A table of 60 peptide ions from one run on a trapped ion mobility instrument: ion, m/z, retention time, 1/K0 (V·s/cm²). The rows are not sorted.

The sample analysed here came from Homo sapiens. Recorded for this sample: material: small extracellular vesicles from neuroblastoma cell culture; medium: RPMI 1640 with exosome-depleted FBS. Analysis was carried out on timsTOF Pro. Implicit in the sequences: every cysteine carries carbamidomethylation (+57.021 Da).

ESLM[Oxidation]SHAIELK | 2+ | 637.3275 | 19.0 min | 0.970
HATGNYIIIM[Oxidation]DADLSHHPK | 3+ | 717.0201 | 21.8 min | 0.984
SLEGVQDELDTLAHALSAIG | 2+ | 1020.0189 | 52.5 min | 1.208
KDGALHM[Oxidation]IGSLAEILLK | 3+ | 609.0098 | 45.5 min | 0.847
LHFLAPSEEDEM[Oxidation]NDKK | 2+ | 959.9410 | 18.0 min | 1.131
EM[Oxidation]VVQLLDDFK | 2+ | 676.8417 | 43.8 min | 0.976
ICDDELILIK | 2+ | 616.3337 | 37.7 min | 0.922
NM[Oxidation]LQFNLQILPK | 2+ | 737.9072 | 45.0 min | 1.019
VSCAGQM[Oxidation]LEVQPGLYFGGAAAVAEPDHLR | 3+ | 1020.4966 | 42.1 min | 1.259
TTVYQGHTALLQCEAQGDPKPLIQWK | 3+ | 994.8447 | 34.3 min | 1.098
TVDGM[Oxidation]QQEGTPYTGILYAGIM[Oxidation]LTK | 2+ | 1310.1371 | 48.8 min | 1.322
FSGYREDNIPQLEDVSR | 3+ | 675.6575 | 30.0 min | 0.863
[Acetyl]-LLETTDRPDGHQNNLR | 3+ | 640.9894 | 20.4 min | 0.875
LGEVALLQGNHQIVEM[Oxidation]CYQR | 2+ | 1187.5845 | 32.4 min | 1.323
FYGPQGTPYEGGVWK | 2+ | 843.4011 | 33.2 min | 1.076
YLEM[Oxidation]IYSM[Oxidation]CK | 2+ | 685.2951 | 23.7 min | 0.979
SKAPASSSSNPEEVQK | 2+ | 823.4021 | 9.1 min | 1.032
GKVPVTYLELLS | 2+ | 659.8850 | 45.5 min | 0.973
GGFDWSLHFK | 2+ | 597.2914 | 36.7 min | 0.927
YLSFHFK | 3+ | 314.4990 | 25.8 min | 0.700
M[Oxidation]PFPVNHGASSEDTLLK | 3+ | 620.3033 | 25.4 min | 0.844
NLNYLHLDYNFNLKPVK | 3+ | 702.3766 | 39.3 min | 0.938
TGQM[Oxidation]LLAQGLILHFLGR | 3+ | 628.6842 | 54.5 min | 0.928
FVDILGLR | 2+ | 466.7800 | 42.2 min | 0.819
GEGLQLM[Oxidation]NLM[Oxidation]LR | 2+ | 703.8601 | 35.8 min | 0.983
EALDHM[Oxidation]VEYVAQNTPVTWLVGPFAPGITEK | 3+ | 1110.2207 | 55.3 min | 1.080
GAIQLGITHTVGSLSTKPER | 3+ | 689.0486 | 28.1 min | 0.967
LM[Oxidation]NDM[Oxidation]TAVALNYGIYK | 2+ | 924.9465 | 33.5 min | 1.111
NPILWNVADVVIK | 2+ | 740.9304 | 51.0 min | 1.035
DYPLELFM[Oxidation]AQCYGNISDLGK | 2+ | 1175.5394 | 52.4 min | 1.252
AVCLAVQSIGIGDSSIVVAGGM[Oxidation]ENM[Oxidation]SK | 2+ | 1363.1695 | 43.6 min | 1.342
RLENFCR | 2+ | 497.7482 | 10.9 min | 0.838
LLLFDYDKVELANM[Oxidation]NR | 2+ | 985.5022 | 41.2 min | 1.189
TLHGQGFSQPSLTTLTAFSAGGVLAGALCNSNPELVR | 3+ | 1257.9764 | 54.6 min | 1.148
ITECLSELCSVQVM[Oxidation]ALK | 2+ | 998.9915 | 39.9 min | 1.163
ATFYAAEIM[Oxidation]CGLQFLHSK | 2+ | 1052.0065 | 47.2 min | 1.331
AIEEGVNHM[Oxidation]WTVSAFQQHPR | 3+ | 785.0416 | 26.4 min | 1.023
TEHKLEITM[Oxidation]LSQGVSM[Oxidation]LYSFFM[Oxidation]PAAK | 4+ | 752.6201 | 51.7 min | 0.977
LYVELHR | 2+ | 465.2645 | 18.0 min | 0.810
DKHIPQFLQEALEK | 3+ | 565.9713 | 34.5 min | 0.807
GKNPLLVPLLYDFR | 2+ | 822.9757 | 49.7 min | 1.080
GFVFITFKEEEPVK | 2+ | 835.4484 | 39.1 min | 1.125
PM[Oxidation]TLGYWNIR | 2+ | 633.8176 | 34.2 min | 0.938
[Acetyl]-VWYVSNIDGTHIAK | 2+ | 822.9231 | 39.9 min | 1.112
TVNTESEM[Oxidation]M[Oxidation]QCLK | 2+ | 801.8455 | 12.4 min | 1.018
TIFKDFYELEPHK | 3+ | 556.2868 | 33.3 min | 0.833
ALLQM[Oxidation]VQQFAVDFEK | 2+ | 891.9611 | 53.0 min | 1.125
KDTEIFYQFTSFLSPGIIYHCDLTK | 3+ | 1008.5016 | 54.6 min | 1.062
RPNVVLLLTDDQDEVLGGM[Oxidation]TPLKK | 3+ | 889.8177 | 40.3 min | 1.058
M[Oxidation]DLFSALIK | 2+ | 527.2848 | 44.1 min | 0.865
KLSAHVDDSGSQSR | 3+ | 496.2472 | 7.7 min | 0.810
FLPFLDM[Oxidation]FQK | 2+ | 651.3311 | 49.3 min | 0.955
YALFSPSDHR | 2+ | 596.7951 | 21.1 min | 0.913
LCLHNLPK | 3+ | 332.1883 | 16.9 min | 0.723
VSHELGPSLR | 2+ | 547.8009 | 14.0 min | 0.885
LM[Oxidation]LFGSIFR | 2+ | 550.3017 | 47.1 min | 0.887
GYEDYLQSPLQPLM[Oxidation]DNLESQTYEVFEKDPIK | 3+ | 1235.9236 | 56.4 min | 1.123
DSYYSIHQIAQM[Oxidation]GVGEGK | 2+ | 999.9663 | 27.5 min | 1.191
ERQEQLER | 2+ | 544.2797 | 8.8 min | 0.875
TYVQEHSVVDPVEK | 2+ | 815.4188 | 19.0 min | 1.056